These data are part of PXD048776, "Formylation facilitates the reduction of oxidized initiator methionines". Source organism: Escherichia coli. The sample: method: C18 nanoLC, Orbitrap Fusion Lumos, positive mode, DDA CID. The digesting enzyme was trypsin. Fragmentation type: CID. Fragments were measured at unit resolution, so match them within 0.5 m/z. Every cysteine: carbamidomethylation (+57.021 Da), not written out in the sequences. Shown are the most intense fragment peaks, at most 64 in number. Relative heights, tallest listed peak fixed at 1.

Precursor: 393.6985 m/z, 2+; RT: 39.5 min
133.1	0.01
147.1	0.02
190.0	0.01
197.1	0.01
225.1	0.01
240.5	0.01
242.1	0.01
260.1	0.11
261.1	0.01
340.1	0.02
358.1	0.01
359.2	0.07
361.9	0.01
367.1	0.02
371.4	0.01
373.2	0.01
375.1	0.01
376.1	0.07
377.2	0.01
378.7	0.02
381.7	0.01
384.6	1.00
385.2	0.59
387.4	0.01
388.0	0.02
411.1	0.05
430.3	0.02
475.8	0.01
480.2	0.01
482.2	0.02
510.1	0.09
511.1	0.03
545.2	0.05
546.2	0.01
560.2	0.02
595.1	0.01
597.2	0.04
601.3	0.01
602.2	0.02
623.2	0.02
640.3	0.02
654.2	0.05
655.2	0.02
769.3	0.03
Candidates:
1. ALHFGAGN: tentative
Measured neutral mass: 785.382 Da
Peak labels: p-H2O++ = 384.6, b(7) = 654.2, b(6) = 597.2, b(7) 13C = 655.2